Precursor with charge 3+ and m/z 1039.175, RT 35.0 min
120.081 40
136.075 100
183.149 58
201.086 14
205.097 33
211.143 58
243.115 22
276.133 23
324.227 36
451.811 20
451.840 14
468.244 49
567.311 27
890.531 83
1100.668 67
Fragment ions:
468.24 → y4
567.31 → y5
890.53 → y8
1100.67 → y10
205.10 → b2
276.13 → b3
183.15 → internal PL-CO
201.09 → internal AE
211.14 → internal PL
324.23 → internal LPL
120.08 → imm F
136.08 → imm Y
Sequence: GFAEQFM[Oxidation]YEYSINYGQAPLPLLVGYTK - 60%; else other - 40%
Precursor neutral mass: 3114.503 Da

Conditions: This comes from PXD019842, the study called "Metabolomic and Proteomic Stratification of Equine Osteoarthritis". Derived from Equus caballus. Sample details: material: synovial fluid; extract: ProteoMiner depleted. Digested with trypsin. The spectra were recorded on Q Exactive.